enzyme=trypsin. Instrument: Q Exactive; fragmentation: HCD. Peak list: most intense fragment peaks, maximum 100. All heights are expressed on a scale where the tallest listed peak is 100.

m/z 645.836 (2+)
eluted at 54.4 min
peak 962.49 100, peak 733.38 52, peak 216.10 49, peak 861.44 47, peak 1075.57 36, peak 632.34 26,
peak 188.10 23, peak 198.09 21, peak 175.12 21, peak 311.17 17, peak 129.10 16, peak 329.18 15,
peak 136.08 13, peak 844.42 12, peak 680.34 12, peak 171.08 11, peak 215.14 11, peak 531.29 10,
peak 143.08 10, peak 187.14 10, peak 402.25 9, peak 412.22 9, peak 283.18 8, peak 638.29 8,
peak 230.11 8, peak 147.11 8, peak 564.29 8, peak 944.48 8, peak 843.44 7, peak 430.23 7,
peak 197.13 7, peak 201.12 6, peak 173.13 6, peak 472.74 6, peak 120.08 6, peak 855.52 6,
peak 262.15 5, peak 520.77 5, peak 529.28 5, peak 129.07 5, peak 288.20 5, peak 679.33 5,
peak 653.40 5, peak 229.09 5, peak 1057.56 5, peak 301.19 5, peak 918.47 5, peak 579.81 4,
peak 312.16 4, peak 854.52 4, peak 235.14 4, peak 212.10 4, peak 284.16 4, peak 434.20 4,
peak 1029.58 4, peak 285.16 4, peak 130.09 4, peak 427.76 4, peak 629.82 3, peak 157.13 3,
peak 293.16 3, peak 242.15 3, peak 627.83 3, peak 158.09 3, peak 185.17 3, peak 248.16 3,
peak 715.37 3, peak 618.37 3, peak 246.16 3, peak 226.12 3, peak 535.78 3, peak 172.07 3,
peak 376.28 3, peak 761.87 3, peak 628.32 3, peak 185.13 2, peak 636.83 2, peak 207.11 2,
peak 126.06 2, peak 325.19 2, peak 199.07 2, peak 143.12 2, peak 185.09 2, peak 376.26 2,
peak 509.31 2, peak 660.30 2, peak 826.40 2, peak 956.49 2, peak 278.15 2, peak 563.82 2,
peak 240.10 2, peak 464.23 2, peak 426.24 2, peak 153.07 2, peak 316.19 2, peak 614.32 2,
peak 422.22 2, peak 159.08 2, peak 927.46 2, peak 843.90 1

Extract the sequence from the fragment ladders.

Neutral mass 1289.657 Da (precursor m/z 645.836, 2+).

In the y series, reading runs from the C-terminus and begins at water plus a proton (19.018):
y1 175.12: +156.10 = R
y2 288.20: +113.08 = L/I
y3 402.25: +114.05 = N
y4 531.29: +129.04 = E
y5 632.34: +101.05 = T
y6 733.38: +101.04 = T
y7 861.44: +128.06 = Q
y8 962.49: +101.05 = T
y9 1075.57: +113.08 = L/I
Step from the final y ion to the whole peptide (MH+): 215.09 = possibly N + T, or Q + S

b fragments, read from the N-terminus, starting with one proton (1.007):
b2 216.10: +215.09 = possibly N + T, or Q + S
b3 329.18: +113.08 = L/I
b4 430.23: +101.05 = T

Reading, N- to C-terminus: <215.09>LTQTTENLR (unresolved stretches are given as masses). L stands for leucine or isoleucine, which have the same mass.

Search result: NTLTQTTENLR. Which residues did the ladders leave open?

215.09 Da is NT, whose residues add up to 215.091.
Calculated mass 1289.658 Da; observed 1289.657 Da.

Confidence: high
What each peak is: 158.09: y1-NH3; 175.12: y1; 187.14: int TL-CO; 188.10: a2; 197.13: int TL-H2O; 198.09: b2-H2O; 199.07: b2-NH3; 212.10: int TQ-H2O; 215.14: int TL; 216.10: b2; 230.11: int TQ; 288.20: y2; 301.19: a3; 311.17: b3-H2O; 312.16: b3-NH3; 316.19: int TLT; 329.18: b3; 402.25: y3; 412.22: b4-H2O; 422.22: y7-H2O²⁺; 430.23: b4; 472.74: y8-H2O²⁺; 529.28: y9-H2O²⁺; 531.29: y4; 579.81: y10-H2O²⁺; 614.32: y5-H2O; 632.34: y5; 636.83: precursor-H2O²⁺; 715.37: y6-H2O; 733.38: y6; 843.44: y7-H2O; 844.42: y7-NH3; 861.44: y7; 944.48: y8-H2O; 962.49: y8; 1057.56: y9-H2O; 1075.57: y9